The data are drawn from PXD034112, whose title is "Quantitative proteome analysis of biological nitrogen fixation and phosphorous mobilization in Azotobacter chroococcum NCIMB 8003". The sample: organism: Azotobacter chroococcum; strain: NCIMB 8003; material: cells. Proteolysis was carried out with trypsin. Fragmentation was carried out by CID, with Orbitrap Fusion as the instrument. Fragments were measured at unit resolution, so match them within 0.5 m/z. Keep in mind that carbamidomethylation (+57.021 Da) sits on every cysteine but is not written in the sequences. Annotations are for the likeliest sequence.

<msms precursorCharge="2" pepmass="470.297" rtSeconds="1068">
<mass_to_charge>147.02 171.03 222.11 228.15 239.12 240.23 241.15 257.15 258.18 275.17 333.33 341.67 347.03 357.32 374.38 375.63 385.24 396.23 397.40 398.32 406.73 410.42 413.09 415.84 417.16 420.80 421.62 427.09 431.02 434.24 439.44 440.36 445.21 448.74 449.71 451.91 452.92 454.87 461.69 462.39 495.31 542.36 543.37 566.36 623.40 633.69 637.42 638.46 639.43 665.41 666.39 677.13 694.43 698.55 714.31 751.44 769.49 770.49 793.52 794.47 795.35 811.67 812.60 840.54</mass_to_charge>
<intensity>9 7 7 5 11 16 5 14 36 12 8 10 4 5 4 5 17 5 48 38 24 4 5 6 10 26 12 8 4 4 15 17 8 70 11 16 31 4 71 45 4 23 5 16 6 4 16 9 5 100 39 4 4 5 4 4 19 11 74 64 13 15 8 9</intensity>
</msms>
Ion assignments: 147.02 (y1), 275.17 (y2), 374.38 (y3), 445.21 (y4), 542.36 (y5), 698.55 (y6), 769.49 (y7), 385.24 (y7++), 840.54 (y8), 420.80 (y8++), 171.03 (b2), 495.31 (b5), 566.36 (b6), 665.41 (b7), 333.33 (b7++), 793.52 (b8), 397.40 (b8++), 257.15 (y2-H2O), 258.18 (y2-NH3), 357.32 (y3-NH3), 751.44 (y7-H2O), 637.42 (a7), 461.69 (p-H2O++), 543.37 (y5 isotope), 666.39 (b7 isotope), 770.49 (y7 isotope)
Call: VAARPAVQK
How sure: 0.99
Other candidates: none close
PTMs: none | Calculated mass: 938.5661 Da | Bond coverage: 8 of 8 | Observed mass: 938.579 Da | Order not shown by the fragments: none